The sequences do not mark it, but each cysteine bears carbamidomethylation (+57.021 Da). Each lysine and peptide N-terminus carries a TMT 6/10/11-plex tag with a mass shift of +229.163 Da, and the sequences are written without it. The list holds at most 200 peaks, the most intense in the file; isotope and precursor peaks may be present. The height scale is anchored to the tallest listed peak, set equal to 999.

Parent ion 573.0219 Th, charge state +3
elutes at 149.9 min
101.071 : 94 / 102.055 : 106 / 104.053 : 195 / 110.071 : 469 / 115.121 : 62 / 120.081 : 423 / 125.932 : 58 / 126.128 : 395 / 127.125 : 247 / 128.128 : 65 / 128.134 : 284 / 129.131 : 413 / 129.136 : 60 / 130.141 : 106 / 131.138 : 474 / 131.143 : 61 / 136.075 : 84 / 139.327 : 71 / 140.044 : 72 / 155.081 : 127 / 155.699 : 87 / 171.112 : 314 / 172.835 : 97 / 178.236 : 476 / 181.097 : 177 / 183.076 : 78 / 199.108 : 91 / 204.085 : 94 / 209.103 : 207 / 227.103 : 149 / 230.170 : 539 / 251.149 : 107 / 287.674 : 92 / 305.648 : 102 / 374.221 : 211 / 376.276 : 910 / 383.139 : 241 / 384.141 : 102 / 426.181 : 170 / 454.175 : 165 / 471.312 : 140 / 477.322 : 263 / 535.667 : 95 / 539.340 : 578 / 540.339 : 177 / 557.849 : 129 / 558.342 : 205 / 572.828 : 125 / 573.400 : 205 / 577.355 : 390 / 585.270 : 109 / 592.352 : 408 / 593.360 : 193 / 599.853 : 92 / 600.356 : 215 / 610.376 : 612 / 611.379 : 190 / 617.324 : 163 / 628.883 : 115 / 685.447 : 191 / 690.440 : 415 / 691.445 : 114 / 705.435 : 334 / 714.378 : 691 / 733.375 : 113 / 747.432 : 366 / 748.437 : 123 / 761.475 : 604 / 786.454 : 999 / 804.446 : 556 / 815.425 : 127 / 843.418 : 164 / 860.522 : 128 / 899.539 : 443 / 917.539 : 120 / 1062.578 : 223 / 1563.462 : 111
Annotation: 786.454 = b5 | 376.276 = y1 | 230.170 = cleaved tag | 131.138 = reporter ion | 899.539 = b6 | 129.131 = reporter ion | 592.352 = y3 | 126.128 = reporter ion | 705.435 = y4 | 128.134 = reporter ion | 477.322 = y2 | 127.125 = reporter ion | 558.342 = b3 | 593.360 = y3+i | 471.312 = b2 | 130.141 = reporter ion | 101.071 = Q immonium | 287.674 = y3-18^2 | 128.128 = reporter ion | 131.143 = reporter ion | 129.136 = reporter ion
Top candidate: LQSLDLLLDTK
Confidence: 0.99
Chemical formula: C72[13C]8H139N15[15N]2O23; Mass error: -0.0 ppm; Matched intensity: 36%; Neutral mass: 1716.044 Da; Stretches of unproven order: L1-Q2, L4-D5

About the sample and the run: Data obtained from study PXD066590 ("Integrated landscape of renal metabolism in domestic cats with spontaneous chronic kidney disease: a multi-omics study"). This sample is of Felis catus origin. Sample details: material: kidney medulla. Proteins were cut into peptides with trypsin. MS used: Orbitrap Fusion Lumos.